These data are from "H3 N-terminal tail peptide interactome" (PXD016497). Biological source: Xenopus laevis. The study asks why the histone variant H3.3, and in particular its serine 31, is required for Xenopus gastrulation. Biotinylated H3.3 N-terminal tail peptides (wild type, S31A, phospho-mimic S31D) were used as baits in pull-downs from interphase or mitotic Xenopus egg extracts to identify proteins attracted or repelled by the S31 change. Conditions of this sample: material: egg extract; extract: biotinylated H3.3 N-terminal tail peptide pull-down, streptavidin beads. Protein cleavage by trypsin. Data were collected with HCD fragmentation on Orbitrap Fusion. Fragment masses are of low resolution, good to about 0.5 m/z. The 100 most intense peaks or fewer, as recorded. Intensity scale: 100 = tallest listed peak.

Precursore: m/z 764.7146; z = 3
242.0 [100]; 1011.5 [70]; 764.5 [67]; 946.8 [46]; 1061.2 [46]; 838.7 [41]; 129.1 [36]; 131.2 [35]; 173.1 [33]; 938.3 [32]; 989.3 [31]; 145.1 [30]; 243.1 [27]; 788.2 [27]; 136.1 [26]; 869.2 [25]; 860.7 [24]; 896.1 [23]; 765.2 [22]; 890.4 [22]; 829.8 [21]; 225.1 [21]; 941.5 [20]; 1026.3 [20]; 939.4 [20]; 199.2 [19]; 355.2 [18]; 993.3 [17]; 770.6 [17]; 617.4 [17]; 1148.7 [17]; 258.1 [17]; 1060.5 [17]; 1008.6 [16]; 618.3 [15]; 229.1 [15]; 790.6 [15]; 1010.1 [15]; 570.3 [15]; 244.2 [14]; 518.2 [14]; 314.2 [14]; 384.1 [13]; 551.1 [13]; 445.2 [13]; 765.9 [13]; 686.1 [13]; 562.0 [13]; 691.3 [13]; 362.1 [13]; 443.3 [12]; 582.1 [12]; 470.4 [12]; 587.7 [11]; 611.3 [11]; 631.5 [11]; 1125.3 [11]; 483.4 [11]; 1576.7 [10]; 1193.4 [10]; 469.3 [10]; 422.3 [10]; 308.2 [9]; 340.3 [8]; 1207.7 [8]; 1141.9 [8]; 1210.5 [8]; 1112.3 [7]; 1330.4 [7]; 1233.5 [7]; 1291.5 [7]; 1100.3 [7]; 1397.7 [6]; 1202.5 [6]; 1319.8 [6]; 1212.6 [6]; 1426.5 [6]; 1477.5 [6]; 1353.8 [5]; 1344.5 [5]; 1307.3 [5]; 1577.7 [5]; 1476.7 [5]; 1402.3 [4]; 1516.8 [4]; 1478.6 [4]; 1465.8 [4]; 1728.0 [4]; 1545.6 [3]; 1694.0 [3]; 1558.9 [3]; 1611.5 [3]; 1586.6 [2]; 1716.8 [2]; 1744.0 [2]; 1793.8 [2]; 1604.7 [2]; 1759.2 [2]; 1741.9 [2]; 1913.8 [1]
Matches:
#1 LQIQC(diox)VVEDDKVGTDVLEEK - probable
Modified residues: dioxidation on C5; Calculated monoisotopic mass: 2291.1203 Da; Matched intensity: 26%; Backbone bonds with an ion: 9 of 19; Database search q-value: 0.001
Ion assignments: b2 (242.0), b15^2 (838.7), y1-H2O (129.1), y9 (989.3), y14^2 or a7 (788.2), y8 (890.4), b2-NH3 (225.1), y18^2 (1026.3), b3 (355.2), y5 (617.4), y2-H2O (258.1), b9 (1060.5), y4 (518.2), b4 (483.4), y12-NH3 (1330.4), y13 (1476.7), b12 (1402.3)